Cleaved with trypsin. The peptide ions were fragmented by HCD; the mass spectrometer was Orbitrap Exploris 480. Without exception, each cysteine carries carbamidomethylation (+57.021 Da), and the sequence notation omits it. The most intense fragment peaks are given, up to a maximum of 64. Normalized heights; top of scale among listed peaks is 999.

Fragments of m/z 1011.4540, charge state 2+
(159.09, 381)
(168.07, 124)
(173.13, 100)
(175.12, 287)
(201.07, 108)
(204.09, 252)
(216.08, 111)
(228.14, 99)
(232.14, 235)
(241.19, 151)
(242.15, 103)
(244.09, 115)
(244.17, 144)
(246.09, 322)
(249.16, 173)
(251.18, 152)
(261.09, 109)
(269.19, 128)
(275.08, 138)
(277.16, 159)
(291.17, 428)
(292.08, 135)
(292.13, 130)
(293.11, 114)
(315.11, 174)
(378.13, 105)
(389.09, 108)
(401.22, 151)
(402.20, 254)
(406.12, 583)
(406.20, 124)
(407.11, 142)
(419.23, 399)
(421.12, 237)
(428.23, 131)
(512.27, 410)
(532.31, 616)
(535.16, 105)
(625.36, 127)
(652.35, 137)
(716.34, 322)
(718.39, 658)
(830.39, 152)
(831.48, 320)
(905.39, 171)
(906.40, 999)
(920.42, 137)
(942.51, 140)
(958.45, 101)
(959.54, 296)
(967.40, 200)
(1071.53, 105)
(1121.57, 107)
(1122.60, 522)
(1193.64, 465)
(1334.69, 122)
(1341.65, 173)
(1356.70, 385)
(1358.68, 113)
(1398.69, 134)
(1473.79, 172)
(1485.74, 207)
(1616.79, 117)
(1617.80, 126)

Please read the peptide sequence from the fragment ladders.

Neutral mass 2020.893 Da (precursor m/z 1011.4540, 2+).

y series, reading in from the C-terminus, initial value water plus a proton (19.018):
y(n) 291.17: +272.15 = an unassigned stretch
y(n) 419.23: +128.06 = Q
y(n) 532.31: +113.08 = L/I
y(n) 718.39: +186.08 = W
y(n) 831.48: +113.09 = L/I
y(n) 959.54: +128.06 = Q
y(n) 1122.60: +163.06 = Y
y(n) 1193.64: +71.04 = A
y(n) 1356.70: +163.06 = Y
y(n) 1485.74: +129.04 = E
y(n) 1616.79: +131.05 = M
End of the y ladder to MH+: 405.11 = an unassigned stretch

b-ion ladder, read starting at the N-terminus, from a single proton (1.007):
b2 246.09: +245.08 = a gap that fits M + N (order open)
b3 406.12: +160.03 = C(+57.02)

Partial sequence: [245.08]CMEYAYQLWLQ[272.15]. L stands for leucine or isoleucine, which have the same mass.

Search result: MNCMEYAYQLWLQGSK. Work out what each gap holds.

Gap 245.08 -> MN (245.083)
Gap 272.15 -> GSK (272.148)
The peptide's calculated mass is 2020.885 Da.

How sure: 0.99
Explained peaks: 718.39 (y6) | 532.31 (y5) | 406.12 (b3) | 1122.60 (y9) | 1193.64 (y10) | 291.17 (y3) | 419.23 (y4) | 1356.70 (y11) | 159.09 (Imm-W) | 246.09 (b2) | 831.48 (y7) | 959.54 (y8) | 402.20 (y4-NH3) | 421.12 (internal-CME) | 1485.74 (y12) | 401.22 (y4-H2O) | 942.51 (y8-NH3) | 275.08 (internal-NC) | 292.08 (internal-CM) | 428.23 (internal-QLW) | 292.13 (internal-YQ) | 1616.79 (y13) | 293.11 (internal-EY) | 261.09 (internal-ME) | 389.09 (b3-NH3) | 535.16 (internal-NCME) | 378.13 (a3) | 242.15 (internal-QL)
Probable second peptide in the scan: LYEYLGYWYTEANPLK [z=2] - 277.16 (b2) | 406.20 (b3) | 1121.57 (y9) | 1341.65 (y11) | 1617.80 (y13)